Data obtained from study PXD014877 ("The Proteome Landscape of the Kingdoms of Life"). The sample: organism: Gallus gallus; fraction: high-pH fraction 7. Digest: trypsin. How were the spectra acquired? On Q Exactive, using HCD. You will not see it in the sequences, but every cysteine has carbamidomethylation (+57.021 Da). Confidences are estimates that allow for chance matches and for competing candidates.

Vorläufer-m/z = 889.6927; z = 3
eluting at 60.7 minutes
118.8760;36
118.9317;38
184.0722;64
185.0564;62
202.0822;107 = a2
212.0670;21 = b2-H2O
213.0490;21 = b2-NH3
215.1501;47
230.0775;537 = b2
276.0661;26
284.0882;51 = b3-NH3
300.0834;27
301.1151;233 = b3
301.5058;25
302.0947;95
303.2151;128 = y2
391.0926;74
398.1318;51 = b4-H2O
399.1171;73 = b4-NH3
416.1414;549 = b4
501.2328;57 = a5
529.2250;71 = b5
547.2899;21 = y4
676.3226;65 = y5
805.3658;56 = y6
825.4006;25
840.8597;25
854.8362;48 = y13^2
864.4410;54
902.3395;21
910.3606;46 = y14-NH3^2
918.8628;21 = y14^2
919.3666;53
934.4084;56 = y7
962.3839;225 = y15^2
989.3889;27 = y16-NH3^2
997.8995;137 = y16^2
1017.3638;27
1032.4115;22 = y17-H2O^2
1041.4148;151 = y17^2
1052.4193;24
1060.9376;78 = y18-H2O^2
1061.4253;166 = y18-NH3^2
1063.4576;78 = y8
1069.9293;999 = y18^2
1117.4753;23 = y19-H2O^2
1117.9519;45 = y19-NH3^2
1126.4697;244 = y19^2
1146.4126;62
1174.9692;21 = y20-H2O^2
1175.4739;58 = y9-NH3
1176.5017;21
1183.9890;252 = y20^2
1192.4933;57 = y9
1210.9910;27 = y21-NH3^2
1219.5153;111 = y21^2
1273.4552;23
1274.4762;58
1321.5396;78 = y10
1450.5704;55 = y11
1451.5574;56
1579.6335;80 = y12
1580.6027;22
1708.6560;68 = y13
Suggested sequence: NDADIGSASQEEEEEEEEEEDRK
Estimated confidence: 99%
Not ruled out: none in contention
Mods: none; Theoretical neutral mass: 2666.0587 Da; Cleavages seen: 19 of 22; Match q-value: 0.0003; Neutral mass: 2666.056 Da; Order not shown by the fragments: N1-D2, E20-D21, R22-K23